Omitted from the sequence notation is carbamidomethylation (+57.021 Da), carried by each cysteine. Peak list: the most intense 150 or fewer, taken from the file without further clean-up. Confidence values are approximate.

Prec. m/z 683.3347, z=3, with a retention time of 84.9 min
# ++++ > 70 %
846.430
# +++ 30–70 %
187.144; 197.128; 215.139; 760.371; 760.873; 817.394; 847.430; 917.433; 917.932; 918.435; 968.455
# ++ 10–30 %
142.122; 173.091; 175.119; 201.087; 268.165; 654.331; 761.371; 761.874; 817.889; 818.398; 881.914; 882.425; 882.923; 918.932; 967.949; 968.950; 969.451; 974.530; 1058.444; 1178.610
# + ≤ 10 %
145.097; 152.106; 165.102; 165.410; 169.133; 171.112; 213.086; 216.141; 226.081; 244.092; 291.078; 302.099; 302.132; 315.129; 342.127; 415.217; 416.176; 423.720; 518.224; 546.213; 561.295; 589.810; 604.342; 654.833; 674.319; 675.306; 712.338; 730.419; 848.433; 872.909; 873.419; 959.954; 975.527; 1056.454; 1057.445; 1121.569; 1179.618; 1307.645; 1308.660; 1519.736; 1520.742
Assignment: ITAENPDEGFKPTSGSIER
Confidence: confident, 99%
Matched intensity: 86% | Bond coverage: 11 of 18 | Stretches of unproven order: P6-D7, G9-F10, P12-S14, G15-E18
Peak identities: 175.119 is y1, 561.295 is y5, 846.430 is y8, 423.720 is y8 2+, 974.530 is y9, 1178.610 is y11, 589.810 is y11 2+, 1307.645 is y12, 654.331 is y12 2+, 1519.736 is y14, 760.371 is y14 2+, 817.394 is y15 2+, 881.914 is y16 2+, 917.433 is y17 2+, 967.949 is y18 2+, 215.139 is b2, 415.217 is b4, 197.128 is b2-H2O, 268.165 is b3-H2O, 1056.454 is b10-H2O, 1057.445 is b10-NH3, 187.144 is a2, 145.097 is int(TA-CO), 173.091 is int(TA), 201.087 is int(AE), 213.086 is int(PD), 226.081 is int(EN-H2O), 244.092 is int(EN), 302.099 is int(DEG), 302.132 is int(TAE), 315.129 is int(AEN), 342.127 is int(PDE), 416.176 is int(TAEN), 216.141 is b2 iso1, 654.833 is y12 2+ iso1, 760.873 is y14 2+ iso1, 761.371 is y14 2+ iso2, 761.874 is y14 2+ iso3, 817.889 is y15 2+ iso1, 818.398 is y15 2+ iso2, 847.430 is y8 iso1, 848.433 is y8 iso2, 917.932 is y17 2+ iso1, 918.435 is y17 2+ iso2, 918.932 is y17 2+ iso3, 968.455 is y18 2+ iso1, 968.950 is y18 2+ iso2, 969.451 is y18 2+ iso3, 975.527 is y9 iso1, 1179.618 is y11 iso1, 1520.742 is y14 iso1

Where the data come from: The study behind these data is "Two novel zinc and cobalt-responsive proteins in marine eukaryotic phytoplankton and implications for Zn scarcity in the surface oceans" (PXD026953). Sample conditions: organism: Thalassiosira pseudonana; strain: CCMP1335; material: whole cells; treatment: zinc added (no cobalt); time: log phase; medium: EDTA-buffered trace metal seawater medium. Peptides were produced with trypsin as the protease. These spectra were measured on Q Exactive.